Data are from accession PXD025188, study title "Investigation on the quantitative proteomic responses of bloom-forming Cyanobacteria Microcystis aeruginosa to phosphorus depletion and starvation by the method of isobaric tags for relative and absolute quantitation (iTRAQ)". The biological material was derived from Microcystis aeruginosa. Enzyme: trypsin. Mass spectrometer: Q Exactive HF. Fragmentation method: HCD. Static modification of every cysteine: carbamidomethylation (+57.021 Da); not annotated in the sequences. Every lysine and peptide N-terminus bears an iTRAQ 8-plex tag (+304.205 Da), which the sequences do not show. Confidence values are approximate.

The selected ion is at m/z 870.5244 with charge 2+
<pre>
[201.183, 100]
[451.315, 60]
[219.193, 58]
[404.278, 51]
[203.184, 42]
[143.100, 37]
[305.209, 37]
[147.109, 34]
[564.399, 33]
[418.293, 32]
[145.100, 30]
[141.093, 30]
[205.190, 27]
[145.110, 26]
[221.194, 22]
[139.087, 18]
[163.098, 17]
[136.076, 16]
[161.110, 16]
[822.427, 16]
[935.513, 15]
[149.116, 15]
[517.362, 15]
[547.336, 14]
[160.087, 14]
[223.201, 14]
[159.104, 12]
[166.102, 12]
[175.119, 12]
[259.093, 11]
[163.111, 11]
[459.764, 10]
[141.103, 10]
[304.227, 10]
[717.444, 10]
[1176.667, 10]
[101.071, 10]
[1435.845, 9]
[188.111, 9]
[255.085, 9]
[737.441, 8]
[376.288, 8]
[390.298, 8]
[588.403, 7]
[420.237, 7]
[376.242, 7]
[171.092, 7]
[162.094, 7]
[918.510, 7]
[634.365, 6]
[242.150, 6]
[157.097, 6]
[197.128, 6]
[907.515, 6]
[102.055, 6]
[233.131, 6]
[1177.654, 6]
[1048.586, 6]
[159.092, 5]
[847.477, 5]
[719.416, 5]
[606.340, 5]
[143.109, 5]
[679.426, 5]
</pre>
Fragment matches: {"101.071": "immonium Q", "102.055": "immonium E", "305.209": "intact tag", "390.298": "a1", "418.293": "b1", "451.315": "y1", "547.336": "b2", "564.399": "y2", "634.365": "b3", "822.427": "b5", "907.515": "a6", "935.513": "b6", "1048.586": "b7"}
Call: LESMGLIQLK
Confidence: 0.99
Also possible: none in contention
Modifications: only the fixed ones | Molecular formula: C64[13C]14H138N18[15N]2O21S | Monoisotopic mass: 1739.0477 Da | Precursor mass error: -7.7 ppm | Intensity explained: 23% | Bonds covered: 8 of 9 | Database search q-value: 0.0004 | Protein match: AAA+ family ATPase (MAE_15310, B0JV19) | Organism: Microcystis aeruginosa | Neutral mass: 1739.034 Da